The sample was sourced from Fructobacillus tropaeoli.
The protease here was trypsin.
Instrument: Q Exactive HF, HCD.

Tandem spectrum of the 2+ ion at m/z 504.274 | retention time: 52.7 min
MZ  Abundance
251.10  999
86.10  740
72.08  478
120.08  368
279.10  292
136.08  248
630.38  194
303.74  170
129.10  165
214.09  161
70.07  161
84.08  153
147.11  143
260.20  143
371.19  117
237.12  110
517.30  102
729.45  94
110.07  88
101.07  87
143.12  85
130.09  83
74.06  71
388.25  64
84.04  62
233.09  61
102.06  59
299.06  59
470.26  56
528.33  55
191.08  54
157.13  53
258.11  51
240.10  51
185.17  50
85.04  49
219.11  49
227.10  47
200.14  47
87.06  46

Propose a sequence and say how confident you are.
DYVLEQLK
Confidence: high

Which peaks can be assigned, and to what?
147.11	y1
260.20	y2
388.25	y3
517.30	y4
630.38	y5
729.45	y6
279.10	b2
129.10	y1-H2O
130.09	y1-NH3
251.10	a2
240.10	internal EQ-H2O
258.11	internal EQ
470.26	internal VLEQ
72.08	imm(V)
84.04	imm(E-H2O)
84.08	imm(K-NH3)
86.10	imm(L/I)
101.07	imm(Q)
102.06	imm(E)
136.08	imm(Y)

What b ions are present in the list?
b2.